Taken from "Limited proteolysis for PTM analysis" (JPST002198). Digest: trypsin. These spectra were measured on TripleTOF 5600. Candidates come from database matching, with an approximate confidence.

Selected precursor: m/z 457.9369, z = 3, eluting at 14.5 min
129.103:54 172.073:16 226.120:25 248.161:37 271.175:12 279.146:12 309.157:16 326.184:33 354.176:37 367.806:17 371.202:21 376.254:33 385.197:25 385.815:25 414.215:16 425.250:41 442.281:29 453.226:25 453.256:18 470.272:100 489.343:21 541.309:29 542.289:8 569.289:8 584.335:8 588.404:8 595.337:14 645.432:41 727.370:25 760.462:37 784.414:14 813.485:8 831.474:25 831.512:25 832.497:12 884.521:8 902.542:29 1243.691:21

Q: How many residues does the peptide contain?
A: A total of 14 residues.

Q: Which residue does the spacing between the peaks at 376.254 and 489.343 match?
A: With a residue mass of 113.084, leucine or isoleucine (L/I) matches the gap of 113.089.

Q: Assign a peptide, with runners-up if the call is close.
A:
* KAGNVAADGVIKTK, probability 0.99

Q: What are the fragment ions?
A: 129.10 is y1-H2O; 172.07 is internal GN; 248.16 is y2; 354.18 is b4-NH3; 371.20 is b4; 376.25 is y3; 470.27 is b5; 489.34 is y4; 541.31 is b6; 588.40 is y5; 645.43 is y6; 727.37 is b8; 760.46 is y7; 813.49 is y8-H2O; 884.52 is y9-H2O; 902.54 is y9; 1243.69 is y13

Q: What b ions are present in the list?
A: b4, b5, b6 and b8.

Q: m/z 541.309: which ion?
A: The ion b6 accounts for m/z 541.309: the first 6 residues (KAGNVA), charge 1+.

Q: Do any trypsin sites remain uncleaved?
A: 2 missed, following K1 and K12.